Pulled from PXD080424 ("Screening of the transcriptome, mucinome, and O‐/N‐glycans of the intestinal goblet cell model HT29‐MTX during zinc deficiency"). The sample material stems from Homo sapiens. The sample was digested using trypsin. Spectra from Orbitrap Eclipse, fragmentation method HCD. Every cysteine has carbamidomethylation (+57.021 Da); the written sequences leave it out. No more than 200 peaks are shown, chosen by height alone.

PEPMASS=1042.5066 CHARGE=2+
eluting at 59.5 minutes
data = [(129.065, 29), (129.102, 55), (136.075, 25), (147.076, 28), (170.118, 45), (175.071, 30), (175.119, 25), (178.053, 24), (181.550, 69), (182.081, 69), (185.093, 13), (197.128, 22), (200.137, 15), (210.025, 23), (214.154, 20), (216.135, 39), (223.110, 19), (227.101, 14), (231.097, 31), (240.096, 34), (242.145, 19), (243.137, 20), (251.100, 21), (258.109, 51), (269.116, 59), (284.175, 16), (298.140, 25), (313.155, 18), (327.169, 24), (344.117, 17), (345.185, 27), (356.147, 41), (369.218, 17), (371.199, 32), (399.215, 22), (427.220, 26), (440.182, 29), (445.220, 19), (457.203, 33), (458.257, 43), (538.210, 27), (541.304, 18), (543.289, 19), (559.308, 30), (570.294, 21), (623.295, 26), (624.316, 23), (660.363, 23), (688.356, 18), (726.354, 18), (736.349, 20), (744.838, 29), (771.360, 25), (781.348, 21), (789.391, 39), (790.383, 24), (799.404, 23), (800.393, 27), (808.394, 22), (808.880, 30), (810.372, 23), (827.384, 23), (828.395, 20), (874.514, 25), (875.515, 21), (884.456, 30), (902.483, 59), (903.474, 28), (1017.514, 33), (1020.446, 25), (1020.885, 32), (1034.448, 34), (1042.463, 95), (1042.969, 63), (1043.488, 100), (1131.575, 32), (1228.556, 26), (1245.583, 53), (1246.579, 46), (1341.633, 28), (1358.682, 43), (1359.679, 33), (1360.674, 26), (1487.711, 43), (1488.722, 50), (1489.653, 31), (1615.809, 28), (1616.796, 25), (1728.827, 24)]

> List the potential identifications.
1) SKELTTEIDNNIEQISSY (0.99)

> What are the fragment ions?
136.075 → imm Y
182.081 → y1
216.135 → b2
251.100 → y2-H2O
269.116 → y2
327.169 → b3-H2O
344.117 → internal DNN
356.147 → y3
457.203 → internal IDNN
458.257 → b4
541.304 → b5-H2O
559.308 → b5
623.295 → b11++
660.363 → b6
789.391 → b7
799.404 → b14-H2O++
808.394 → b14++
884.456 → b8-H2O
902.483 → b8
1017.514 → b9
1131.575 → b10
1228.556 → b11-NH3
1245.583 → b11
1246.579 → b11 isotope
1341.633 → b12-NH3
1358.682 → b12
1359.679 → b12 isotope
1360.674 → b12 2nd isotope
1487.711 → b13
1488.722 → b13 isotope
1615.809 → b14

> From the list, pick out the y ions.
y1, y2 and y3.

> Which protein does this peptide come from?
Keratin, type I cytoskeletal 10 (KRT10, P13645), residues 344 to 361.

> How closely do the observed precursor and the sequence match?
The calculated value is m/z 1042.5051, and the resulting error is +1.4 ppm.